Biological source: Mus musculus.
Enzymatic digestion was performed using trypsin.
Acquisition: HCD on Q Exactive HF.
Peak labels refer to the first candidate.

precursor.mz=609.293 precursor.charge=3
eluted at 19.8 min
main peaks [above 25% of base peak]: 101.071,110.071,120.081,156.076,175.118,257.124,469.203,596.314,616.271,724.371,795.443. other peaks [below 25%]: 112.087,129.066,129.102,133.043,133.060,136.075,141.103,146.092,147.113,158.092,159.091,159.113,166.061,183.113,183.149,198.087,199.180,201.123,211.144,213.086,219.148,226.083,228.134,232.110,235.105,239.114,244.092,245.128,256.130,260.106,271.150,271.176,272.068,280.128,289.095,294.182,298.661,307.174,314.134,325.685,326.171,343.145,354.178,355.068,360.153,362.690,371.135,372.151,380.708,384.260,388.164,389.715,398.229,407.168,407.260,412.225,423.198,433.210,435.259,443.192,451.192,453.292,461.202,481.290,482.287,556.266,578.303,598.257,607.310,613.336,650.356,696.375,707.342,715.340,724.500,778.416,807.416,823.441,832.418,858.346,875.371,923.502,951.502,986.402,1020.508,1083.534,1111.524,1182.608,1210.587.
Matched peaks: 101.07 is immonium Q | 110.07 is immonium H | 112.09 is immonium R-NH3 | 120.08 is immonium F | 129.07 is y2++ | 133.04 is immonium C(cam) | 156.08 is y1 | 183.15 is int. PL-CO | 211.14 is int. PL | 213.09 is int. PD | 228.13 is int. QV | 232.11 is int. C(cam)V-CO | 235.11 is y4++ | 239.11 is y2-H2O | 244.09 is int. DQ | 245.13 is int. FP | 257.12 is y2 | 260.11 is int. C(cam)V | 271.15 is b3 | 289.10 is int. QC(cam) | 298.66 is b6++ | 314.13 is int. PDT | 326.17 is int. PLD | 354.18 is b7-NH3++ | 360.15 is int. FPD | 362.69 is b7++ | 372.15 is y3 | 388.16 is int. VQC(cam) | 412.23 is b8++ | 451.19 is y4-H2O | 453.29 is a5 | 461.20 is int. FPDT | 469.20 is y4 | 481.29 is b5 | 556.27 is b10++ | 578.30 is b6-H2O | 596.31 is b6 | 598.26 is y5-H2O | 616.27 is y5 | 696.38 is a7 | 707.34 is b7-NH3 | 715.34 is y6 | 724.37 is b7 | 795.44 is a8 | 823.44 is b8 | 875.37 is y7 | 923.50 is a9 | 951.50 is b9 | 986.40 is y8-NH3 | 1083.53 is a10 | 1111.52 is b10 | 1182.61 is a11 | 1210.59 is b11
Hits:
#1 GGRPLDQVQC(cam)VFPDTH, almost certain, 99%
PTMs: carbamidomethylation on C10; Cleavages seen: 12 of 15; Protein's organism: Mus musculus; Peptide ends: one end was not made by the enzyme; Order not fixed by the main ion series: G1-R3, P4-L5